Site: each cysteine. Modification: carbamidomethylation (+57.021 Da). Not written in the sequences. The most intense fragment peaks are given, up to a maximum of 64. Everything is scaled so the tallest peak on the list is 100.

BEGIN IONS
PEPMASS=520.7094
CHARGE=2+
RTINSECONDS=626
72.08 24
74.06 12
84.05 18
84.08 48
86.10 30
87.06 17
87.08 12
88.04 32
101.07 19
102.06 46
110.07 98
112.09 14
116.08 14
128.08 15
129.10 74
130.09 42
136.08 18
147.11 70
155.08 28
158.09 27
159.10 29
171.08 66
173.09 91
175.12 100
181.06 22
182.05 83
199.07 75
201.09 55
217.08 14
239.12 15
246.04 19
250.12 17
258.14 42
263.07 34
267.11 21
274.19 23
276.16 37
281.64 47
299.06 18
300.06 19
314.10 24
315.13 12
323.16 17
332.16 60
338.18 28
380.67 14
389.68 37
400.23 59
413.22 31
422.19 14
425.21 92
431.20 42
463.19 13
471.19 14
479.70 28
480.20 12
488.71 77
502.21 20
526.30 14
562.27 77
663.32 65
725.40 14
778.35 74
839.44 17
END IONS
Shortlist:
- DM[Oxidation]DTHSYR (confidence 99%)
PTMs: oxidation on M2 | Theoretical neutral mass: 1039.4029 Da | Error: +1.3 ppm | Share of listed intensity explained: 46% | Protein: Probable methylmalonate-semialdehyde/malonate-semialdehyde dehydrogenase [acylating], mitochondrial (alh-8, P52713) | Location: 156-163 | Protein's organism: Caenorhabditis elegans | Neutral mass: 1039.404 Da | Stretches of unproven order: none
Fragment annotation: 74.06 is imm(T) | 88.04 is a1 | 110.07 is imm(H) | 112.09 is imm(R-NH3) | 136.08 is imm(Y) | 158.09 is y1-NH3 | 175.12 is y1 | 199.07 is b2-CH4SO | 263.07 is b2 | 281.64 is y4 2+ | 314.10 is b3-CH4SO | 323.16 is y5-H2O 2+ | 332.16 is y5 2+ | 338.18 is y2 | 380.67 is y6-H2O 2+ | 389.68 is y6 2+ | 425.21 is y3 | 431.20 is y7-CH4SO 2+ | 463.19 is y7 2+ | 488.71 is precursor-CH4SO 2+ | 562.27 is y4 | 663.32 is y5 | 778.35 is y6
Apparently also in the isolation window: AENAQLHEK (2+), giving 147.11 is y1 | 201.09 is b2 | 276.16 is y2 | 315.13 is b3 | 413.22 is y3 | 526.30 is y4 | 725.40 is y6 | 839.44 is y7

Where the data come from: Species listed for the study: Caenorhabditis elegans and Homo sapiens. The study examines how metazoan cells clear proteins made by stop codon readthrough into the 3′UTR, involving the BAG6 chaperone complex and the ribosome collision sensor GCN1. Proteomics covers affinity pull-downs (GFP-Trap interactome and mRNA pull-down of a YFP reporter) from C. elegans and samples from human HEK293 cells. Proteins were digested with trypsin. Fragment spectra were generated by HCD and measured on Q Exactive HF.